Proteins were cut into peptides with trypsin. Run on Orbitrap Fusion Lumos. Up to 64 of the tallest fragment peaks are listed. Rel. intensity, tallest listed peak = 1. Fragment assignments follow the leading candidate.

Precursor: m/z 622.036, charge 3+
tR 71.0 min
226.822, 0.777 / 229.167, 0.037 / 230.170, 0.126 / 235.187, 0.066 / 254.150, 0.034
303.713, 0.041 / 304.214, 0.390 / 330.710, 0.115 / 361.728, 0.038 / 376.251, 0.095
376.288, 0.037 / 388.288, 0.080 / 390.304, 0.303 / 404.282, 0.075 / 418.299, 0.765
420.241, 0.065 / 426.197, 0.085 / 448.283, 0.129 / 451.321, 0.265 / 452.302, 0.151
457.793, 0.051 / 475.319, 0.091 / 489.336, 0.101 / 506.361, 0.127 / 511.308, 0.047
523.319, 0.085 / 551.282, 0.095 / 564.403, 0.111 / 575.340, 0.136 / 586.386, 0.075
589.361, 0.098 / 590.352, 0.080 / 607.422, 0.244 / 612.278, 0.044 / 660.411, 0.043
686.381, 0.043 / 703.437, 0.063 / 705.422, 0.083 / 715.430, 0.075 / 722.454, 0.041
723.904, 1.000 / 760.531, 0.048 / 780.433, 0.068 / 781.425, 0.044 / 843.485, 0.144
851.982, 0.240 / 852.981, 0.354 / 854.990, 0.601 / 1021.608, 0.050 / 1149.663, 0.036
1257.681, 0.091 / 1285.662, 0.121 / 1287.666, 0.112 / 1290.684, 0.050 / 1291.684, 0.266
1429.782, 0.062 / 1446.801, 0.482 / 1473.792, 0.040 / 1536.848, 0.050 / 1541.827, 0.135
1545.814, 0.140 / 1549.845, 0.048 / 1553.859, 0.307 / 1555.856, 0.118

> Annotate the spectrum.
607.422 y2 +K[TMTpro]R | 304.214 y2++ | 722.454 y3 +D | 361.728 y3++ | 1021.608 y5 +WL | 511.308 y5++ | 1149.663 y6 +Q | 575.340 y6++ | 1446.801 y9 +PAE | 723.904 y9++ | 418.299 b1 +[TMTpro]-I | 586.386 b3 +PA | 715.430 b4 +E | 843.485 b5 +Q | 1257.681 b8 +WLD | 705.422 y3-NH3 | 1429.782 y9-NH3 | 390.304 a1 | 426.197 internal PAEQ | 612.278 internal PAEQW

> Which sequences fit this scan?
* [TMTpro]-IPAEQWLDK[TMTpro]R (99%)

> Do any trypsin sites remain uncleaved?
Cleavage was missed after K9, for a total of 1.

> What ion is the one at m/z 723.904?
The ion observed at m/z 723.904 is y9++. It represents the last 9 residues (PAEQWLDKR), charge 2+.

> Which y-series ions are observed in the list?
y2, y3, y5, y6 and y9.

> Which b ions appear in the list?
b1, b3, b4, b5 and b8.